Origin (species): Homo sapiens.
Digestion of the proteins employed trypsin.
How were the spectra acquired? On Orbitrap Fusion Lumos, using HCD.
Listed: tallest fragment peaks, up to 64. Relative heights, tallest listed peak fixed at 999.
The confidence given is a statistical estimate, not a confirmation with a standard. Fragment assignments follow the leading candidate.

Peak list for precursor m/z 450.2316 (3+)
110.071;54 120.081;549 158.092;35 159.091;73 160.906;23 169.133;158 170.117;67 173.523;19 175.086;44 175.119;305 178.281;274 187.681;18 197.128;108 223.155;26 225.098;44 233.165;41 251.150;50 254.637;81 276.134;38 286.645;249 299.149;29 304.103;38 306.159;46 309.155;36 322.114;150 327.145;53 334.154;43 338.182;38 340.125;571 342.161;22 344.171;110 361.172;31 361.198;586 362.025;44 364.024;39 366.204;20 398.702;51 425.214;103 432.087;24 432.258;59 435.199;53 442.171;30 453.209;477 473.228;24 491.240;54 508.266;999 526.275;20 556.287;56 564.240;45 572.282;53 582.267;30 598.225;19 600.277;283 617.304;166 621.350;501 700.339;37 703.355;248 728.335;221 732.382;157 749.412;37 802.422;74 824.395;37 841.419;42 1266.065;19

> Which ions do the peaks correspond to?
[(175.119, "y1"), (361.198, "y2"), (508.266, "y3"), (254.637, "y3^2+"), (621.350, "y4"), (749.412, "y5"), (340.125, "b3"), (453.209, "b4"), (600.277, "b5"), (728.335, "b6"), (841.419, "b7"), (158.092, "y1-17"), (344.171, "y2-17"), (491.240, "y3-17"), (732.382, "y5-17"), (322.114, "b3-18"), (435.199, "b4-18"), (582.267, "b5-18"), (824.395, "b7-17"), (425.214, "a4"), (572.282, "a5"), (700.339, "a6"), (223.155, "int. HI-28"), (225.098, "int. SH"), (251.150, "int. HI"), (276.134, "int. FQ"), (306.159, "int. FW-28"), (334.154, "int. FW"), (338.182, "int. SHI"), (526.275, "int. HIFQ"), (110.071, "immonium H"), (120.081, "immonium F"), (159.091, "immonium W")]

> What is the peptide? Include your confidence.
{"DSHIFQLFWR": "confident"}

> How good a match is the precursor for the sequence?
The deviation from the calculated m/z of 450.2314 is +0.4 ppm.

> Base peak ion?
m/z 508.266 represents y3, namely the last 3 residues (FWR), charge 1+.